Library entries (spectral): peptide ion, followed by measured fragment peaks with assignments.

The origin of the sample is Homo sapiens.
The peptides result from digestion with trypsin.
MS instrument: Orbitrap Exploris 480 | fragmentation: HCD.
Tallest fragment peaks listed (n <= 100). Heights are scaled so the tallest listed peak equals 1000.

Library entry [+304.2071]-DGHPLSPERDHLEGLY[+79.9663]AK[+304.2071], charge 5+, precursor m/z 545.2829
[101.688, 54],
[110.071, 527] "imm H",
[111.552, 65],
[113.229, 63],
[114.128, 117],
[114.323, 69],
[120.081, 59],
[120.619, 55],
[120.978, 56],
[139.907, 56],
[143.118, 81],
[143.154, 79],
[143.977, 58],
[147.101, 729],
[149.602, 57],
[155.915, 62],
[159.092, 57],
[160.655, 56],
[160.716, 55],
[161.809, 57],
[173.493, 68],
[174.810, 67],
[177.797, 56],
[181.603, 56],
[183.149, 186] "int. PL-CO",
[184.233, 55],
[195.088, 111] "int. GH",
[207.422, 63],
[211.144, 110] "int. PL",
[216.042, 1000] "imm Y(ph)",
[217.107, 62],
[217.538, 55],
[223.424, 59],
[247.067, 56],
[256.643, 56],
[274.858, 56],
[281.717, 60],
[283.169, 54],
[284.835, 59],
[287.079, 143],
[293.667, 188],
[296.105, 64],
[300.156, 69] "int. LEG",
[305.215, 126] "tag ion",
[307.665, 455] "b3²⁺",
[308.334, 55],
[320.100, 58],
[352.554, 61],
[375.853, 65],
[388.288, 151],
[398.735, 106],
[412.734, 189] "b5²⁺",
[413.572, 55],
[420.242, 144] "b1",
[447.244, 93] "b6-H2O²⁺",
[451.320, 876] "y1",
[452.068, 65],
[456.249, 233] "b6²⁺",
[466.734, 65],
[467.235, 93],
[477.263, 302] "b2",
[492.766, 63],
[513.928, 57],
[516.264, 108],
[522.357, 801] "y2",
[553.958, 135],
[586.327, 120] "a3",
[587.642, 76],
[596.639, 85] "b13³⁺",
[606.983, 67],
[607.301, 109],
[614.322, 602] "b3",
[615.646, 236] "b14³⁺",
[616.305, 276],
[644.009, 151],
[653.339, 82] "b15³⁺",
[704.862, 158] "b10²⁺",
[705.362, 251] "b10²⁺ iso1",
[765.387, 290] "y3",
[773.390, 498] "b11²⁺",
[794.363, 76],
[921.794, 66],
[922.963, 158] "b14²⁺",
[932.459, 75],
[934.436, 68],
[952.694, 69],
[964.450, 77],
[1021.468, 125],
[1039.703, 70],
[1301.259, 66],
[1388.473, 72],
[1568.926, 68],
[1622.126, 67],
[1763.334, 66],
[1943.281, 80],
[2217.226, 66],
[2494.525, 81],
[2584.131, 67],
[2665.047, 81],
[2769.104, 69]
Est. probability: 0.99

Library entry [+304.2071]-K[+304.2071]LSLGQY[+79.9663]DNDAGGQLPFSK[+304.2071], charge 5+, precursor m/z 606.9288
[101.071, 403] "imm Q",
[109.064, 60],
[112.112, 50],
[114.127, 215],
[115.050, 255] "int. GG",
[120.080, 270] "imm F",
[124.112, 57],
[136.075, 63] "imm Y",
[141.065, 52],
[142.086, 141],
[147.101, 89],
[149.045, 130],
[149.059, 107],
[155.010, 101],
[167.055, 131],
[167.069, 43],
[186.087, 222] "int. GQ",
[187.071, 44] "int. DA",
[188.092, 48],
[201.123, 50] "int. LS",
[202.082, 51] "int. DN-CO",
[203.114, 51],
[216.042, 391] "imm Y(ph)",
[217.133, 380] "int. PF-CO",
[221.084, 167],
[225.043, 404],
[227.022, 45],
[230.077, 54] "int. DN",
[230.170, 69],
[239.095, 528],
[243.109, 216] "int. GGQ",
[245.128, 127] "int. PF",
[281.051, 57],
[295.103, 294],
[299.061, 304],
[301.114, 66] "int. NDA",
[305.214, 85] "tag ion",
[313.113, 62],
[314.146, 44] "int. AGGQ",
[345.103, 60] "int. DND",
[356.192, 65] "int. GGQL",
[359.029, 57],
[359.064, 55] "int. Y[+79.9663]D",
[360.191, 43],
[369.121, 127],
[369.262, 119] "b1²⁺",
[382.734, 118] "y4-H2O²⁺",
[391.740, 299] "y4²⁺",
[415.037, 55],
[425.802, 201] "b2²⁺",
[429.172, 57],
[441.016, 60],
[451.319, 521] "y1",
[459.027, 107],
[460.314, 80] "b3-H2O²⁺",
[469.319, 434] "b3²⁺",
[501.174, 73],
[511.864, 185],
[516.857, 60] "b4-H2O²⁺",
[517.358, 63] "b4-H2O²⁺ iso1",
[525.360, 48],
[525.861, 497] "b4²⁺",
[527.117, 66],
[538.351, 1000] "y2",
[544.143, 78] "int. GQY[+79.9663]D",
[554.371, 389] "b5²⁺",
[562.885, 53],
[571.106, 68],
[604.404, 83],
[614.382, 60],
[617.901, 44],
[618.400, 613] "b6²⁺",
[618.414, 51],
[624.132, 44],
[634.615, 50],
[658.184, 52],
[685.419, 537] "y3",
[713.450, 115],
[731.400, 43] "b7-NH3²⁺",
[739.915, 216] "b7²⁺",
[764.460, 102] "y4-H2O",
[781.468, 46],
[782.471, 962] "y4",
[788.423, 55] "b8-H2O²⁺",
[797.428, 138] "b8²⁺",
[850.600, 60] "b2",
[903.449, 62] "b10-NH3²⁺",
[911.963, 123] "b10²⁺",
[947.482, 93] "b11²⁺",
[952.613, 45],
[991.007, 45],
[995.989, 62] "b13-NH3²⁺",
[1060.657, 48],
[1079.676, 44],
[1268.075, 46],
[1371.707, 44],
[1433.381, 46],
[1681.287, 46],
[2837.167, 45],
[3025.138, 49]
Est. probability: 0.99

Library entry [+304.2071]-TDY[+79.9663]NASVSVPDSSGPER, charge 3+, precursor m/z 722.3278
[100.112, 74],
[104.961, 48],
[106.219, 46],
[107.246, 49],
[109.028, 57],
[112.086, 60] "imm R-NH3",
[114.127, 182],
[116.390, 47],
[140.106, 50],
[141.065, 72],
[147.101, 149],
[151.038, 46],
[159.112, 107],
[171.101, 47],
[171.520, 44],
[175.118, 98] "y1",
[185.164, 56],
[185.620, 45],
[189.181, 53],
[202.196, 52],
[211.330, 47],
[212.873, 45],
[213.568, 45],
[213.992, 57],
[216.041, 96] "imm Y(ph)",
[233.201, 54],
[256.129, 142],
[258.407, 54],
[263.785, 50],
[285.590, 54],
[303.979, 48],
[304.211, 56],
[344.054, 46],
[349.716, 50],
[356.078, 59],
[358.079, 96],
[361.118, 56],
[373.103, 48],
[377.076, 59],
[386.004, 53],
[399.186, 50] "int. SVPD",
[406.261, 85] "b1",
[408.166, 59],
[422.692, 217] "y8²⁺",
[425.686, 70],
[430.242, 53],
[430.678, 98],
[438.646, 113],
[439.684, 158],
[444.511, 51],
[447.043, 97],
[447.093, 73],
[448.253, 71],
[458.234, 50] "y4",
[458.698, 48],
[459.095, 54],
[471.259, 60],
[475.202, 186],
[496.206, 111],
[501.199, 54],
[504.173, 49],
[510.666, 55],
[518.717, 119],
[521.286, 228] "b2",
[529.437, 57],
[574.590, 51],
[578.756, 48],
[594.346, 111],
[632.297, 325] "y6",
[649.994, 48],
[650.371, 61],
[655.734, 238],
[689.683, 70],
[691.858, 63],
[720.340, 49],
[747.324, 172] "y7",
[764.317, 142] "b3",
[770.921, 65],
[803.195, 49],
[813.159, 63],
[816.026, 50],
[835.470, 51],
[844.376, 1000] "y8",
[866.163, 48],
[871.939, 51],
[878.359, 303] "b4",
[913.599, 52],
[949.397, 142] "b5",
[1018.417, 310] "b6-H2O",
[1030.476, 283] "y10",
[1036.424, 63] "b6",
[1083.340, 45],
[1116.470, 49],
[1129.545, 67] "y11",
[1186.354, 52],
[1203.296, 50],
[1204.516, 157] "b8-H2O",
[1256.462, 48],
[1753.118, 58],
[2000.113, 54]
Est. probability: 0.99

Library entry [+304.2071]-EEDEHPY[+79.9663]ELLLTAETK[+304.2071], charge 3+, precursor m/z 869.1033
[100.112, 90],
[102.054, 197] "imm E",
[110.071, 653] "imm H",
[111.104, 99],
[114.054, 132],
[114.127, 1000],
[117.007, 79],
[120.080, 125],
[122.096, 81],
[139.484, 79],
[140.107, 126],
[142.086, 420],
[143.117, 550],
[147.101, 78],
[157.170, 88],
[158.117, 104],
[159.065, 86],
[159.112, 784],
[168.033, 80],
[175.119, 82],
[188.091, 79],
[188.139, 86],
[204.134, 91],
[230.170, 78],
[243.097, 294],
[268.482, 104],
[289.139, 141],
[302.134, 79] "int. TAE",
[305.214, 89] "tag ion",
[313.094, 87],
[314.134, 359],
[317.962, 85],
[325.847, 79],
[341.089, 294],
[371.156, 313],
[374.168, 78],
[407.697, 146],
[423.198, 96],
[448.253, 114],
[451.318, 419] "y1",
[470.132, 282] "int. PY[+79.9663]E",
[472.717, 103] "b5²⁺",
[474.302, 191],
[496.588, 85],
[499.214, 123],
[508.340, 84],
[515.256, 283],
[533.467, 78],
[552.367, 408] "y2",
[555.220, 154],
[583.215, 374] "int. PY[+79.9663]EL",
[614.382, 229],
[637.366, 94],
[642.758, 157] "b7²⁺",
[643.259, 205] "b7²⁺ iso1",
[666.681, 81],
[668.304, 95],
[678.325, 295] "b3",
[681.408, 268] "y3",
[682.815, 84],
[693.281, 127],
[696.298, 258] "int. PY[+79.9663]ELL",
[707.278, 445] "b8²⁺",
[739.298, 83],
[750.324, 145],
[752.445, 364] "y4",
[758.345, 134],
[763.349, 77],
[763.820, 204] "b9²⁺",
[764.322, 447],
[807.367, 387] "b4",
[814.383, 653],
[820.362, 217] "b10²⁺",
[821.444, 107],
[838.334, 78],
[846.393, 188],
[851.358, 88],
[853.492, 595] "y5",
[860.822, 81],
[871.403, 106],
[915.430, 409],
[916.430, 474] "a5",
[918.976, 80],
[926.414, 84] "b5-H2O",
[927.417, 108],
[944.425, 840] "b5",
[966.576, 424] "y6",
[1028.515, 121],
[1046.509, 194],
[1080.663, 146],
[1122.517, 88],
[1210.194, 96],
[1495.512, 109],
[1505.654, 93],
[1657.907, 92],
[1751.138, 95],
[2147.683, 93],
[2413.168, 93],
[2413.842, 84],
[2455.941, 110]
Est. probability: 0.99